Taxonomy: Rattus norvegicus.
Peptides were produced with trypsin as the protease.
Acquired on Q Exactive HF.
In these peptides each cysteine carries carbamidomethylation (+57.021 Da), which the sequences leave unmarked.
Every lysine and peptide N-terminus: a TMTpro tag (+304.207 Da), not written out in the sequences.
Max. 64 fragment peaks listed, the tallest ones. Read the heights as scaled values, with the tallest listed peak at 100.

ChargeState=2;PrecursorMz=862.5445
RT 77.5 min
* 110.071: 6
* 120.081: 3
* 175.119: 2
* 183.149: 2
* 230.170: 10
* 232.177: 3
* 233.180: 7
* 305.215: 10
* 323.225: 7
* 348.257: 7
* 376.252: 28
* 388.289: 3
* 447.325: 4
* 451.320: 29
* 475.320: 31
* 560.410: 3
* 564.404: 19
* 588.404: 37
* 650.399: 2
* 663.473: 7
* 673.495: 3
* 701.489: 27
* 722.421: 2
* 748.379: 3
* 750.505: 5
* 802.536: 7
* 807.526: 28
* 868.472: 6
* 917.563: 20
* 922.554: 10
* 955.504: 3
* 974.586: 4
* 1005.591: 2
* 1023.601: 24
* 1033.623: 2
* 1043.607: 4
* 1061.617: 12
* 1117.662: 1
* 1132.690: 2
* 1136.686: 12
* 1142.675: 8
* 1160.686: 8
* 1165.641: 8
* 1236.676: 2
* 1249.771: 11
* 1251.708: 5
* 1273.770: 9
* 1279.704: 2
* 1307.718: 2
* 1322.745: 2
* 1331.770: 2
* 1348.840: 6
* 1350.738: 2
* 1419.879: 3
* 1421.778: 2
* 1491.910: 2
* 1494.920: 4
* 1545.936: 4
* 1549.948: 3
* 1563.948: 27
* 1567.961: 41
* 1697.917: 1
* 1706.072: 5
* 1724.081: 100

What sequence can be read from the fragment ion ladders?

From precursor m/z 862.5445 and charge 2+, the neutral mass comes to 1723.074 Da.

y series, C-terminal residue first, counted from water plus a proton (19.018):
y1 451.320: +432.302 = K(+304.21)
y2 564.404: +113.084 = L/I
y3 663.473: +99.069 = V
y4 750.505: +87.032 = S
y5 807.526: +57.021 = G
y6 922.554: +115.028 = D
y7 1023.601: +101.047 = T
y8 1136.686: +113.085 = L/I
y9 1249.771: +113.085 = L/I
y10 1348.840: +99.069 = V
End of the y ladder to MH+: 375.24 = A with the terminal +304.21

b series (read from the N-terminus; start 1.007, a proton):
b1 376.252: +375.245 = A with the terminal +304.21
b2 475.320: +99.068 = V
b3 588.404: +113.084 = L/I
b4 701.489: +113.085 = L/I
b5 802.536: +101.047 = T
b6 917.563: +115.027 = D
b7 974.586: +57.023 = G
b8 1061.617: +87.031 = S
b9 1160.686: +99.069 = V
b10 1273.770: +113.084 = L/I
Last b ion to MH+ minus water: 432.30 = K(+304.21)

The match is AVLITDGSVLK (calculated mass 1723.074 Da). The mass differences alone cannot distinguish L from I.

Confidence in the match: secure
Matched peaks: 305.215 (tag ion), 348.257 (a1), 376.252 (b1), 447.325 (a2), 451.320 (y1), 475.320 (b2), 560.410 (a3), 564.404 (y2), 588.404 (b3), 663.473 (y3), 673.495 (a4), 701.489 (b4), 750.505 (y4), 802.536 (b5), 807.526 (y5), 917.563 (b6), 922.554 (y6), 974.586 (b7), 1005.591 (y7-H2O), 1023.601 (y7), 1033.623 (a8), 1043.607 (b8-H2O), 1061.617 (b8), 1132.690 (a9), 1136.686 (y8), 1142.675 (b9-H2O), 1160.686 (b9), 1249.771 (y9), 1273.770 (b10), 1348.840 (y10), 1724.081 (p)